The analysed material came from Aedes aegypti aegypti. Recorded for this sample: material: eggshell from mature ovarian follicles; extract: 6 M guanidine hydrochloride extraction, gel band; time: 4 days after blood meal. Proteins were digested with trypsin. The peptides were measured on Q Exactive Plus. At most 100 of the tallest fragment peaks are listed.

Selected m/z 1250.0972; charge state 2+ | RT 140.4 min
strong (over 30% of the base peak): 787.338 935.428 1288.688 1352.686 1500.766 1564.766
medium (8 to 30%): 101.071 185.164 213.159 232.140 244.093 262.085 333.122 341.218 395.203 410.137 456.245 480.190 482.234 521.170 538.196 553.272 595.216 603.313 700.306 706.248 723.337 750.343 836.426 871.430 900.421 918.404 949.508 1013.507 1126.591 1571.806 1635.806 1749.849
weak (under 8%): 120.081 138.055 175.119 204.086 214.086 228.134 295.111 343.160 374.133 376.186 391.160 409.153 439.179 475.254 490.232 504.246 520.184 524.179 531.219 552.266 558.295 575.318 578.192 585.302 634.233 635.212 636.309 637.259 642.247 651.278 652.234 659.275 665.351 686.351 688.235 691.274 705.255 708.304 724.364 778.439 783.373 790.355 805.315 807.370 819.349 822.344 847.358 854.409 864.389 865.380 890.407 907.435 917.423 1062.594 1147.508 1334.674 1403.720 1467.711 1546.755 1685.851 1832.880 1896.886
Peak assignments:
175.119  y1
232.140  y2
395.203  y3
482.234  y4
553.272  y5
700.306  y6
787.338  y7
900.421  y8
1013.507  y9
1126.591  y10
1352.686  y12
1467.711  y13
1564.766  y14
1635.806  y15
1749.849  y16
1896.886  y17
213.159  b2
341.218  b3
456.245  b4
603.313  b5
750.343  b6
864.389  b7
935.428  b8
1147.508  b10
636.309  y6-CH4SO
723.337  y7-CH4SO
836.426  y8-CH4SO
949.508  y9-CH4SO
1062.594  y10-CH4SO
1288.688  y12-CH4SO
1334.674  y12-H2O
1403.720  y13-CH4SO
1500.766  y14-CH4SO
1546.755  y14-H2O
1571.806  y15-CH4SO
1685.851  y16-CH4SO
1832.880  y17-CH4SO
585.302  b5-H2O
686.351  b6-CH4SO
847.358  b7-NH3
871.430  b8-CH4SO
917.423  b8-H2O
918.404  b8-NH3
185.164  a2
575.318  a5
907.435  a8
228.134  internal-VQ
244.093  internal-QD
262.085  internal-M[+15.9949]N
295.111  internal-FM[+15.9949]
333.122  internal-M[+15.9949]NA
343.160  internal-VQD
391.160  internal-QDF
409.153  internal-FM[+15.9949]N
410.137  internal-DFM[+15.9949]
439.179  internal-PDPE
480.190  internal-FM[+15.9949]NA
490.232  internal-VQDF
524.179  internal-DFM[+15.9949]N
538.196  internal-QDFM[+15.9949]
552.266  internal-PDPEI
665.351  internal-PDPEIL
101.071  immonium Q
120.081  immonium F
Best candidate: LVQDFM[+15.9949]NAPDPEILLSM[+15.9949]ASYGR
Confidence: very strong
Modifications: oxidation on M6 and oxidation on M17; Formula: C109H171N27O36S2; Error: -0.9 ppm; Bond coverage: 19 of 21; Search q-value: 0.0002; Residues whose order the peaks leave open: L1-V2, P11-E12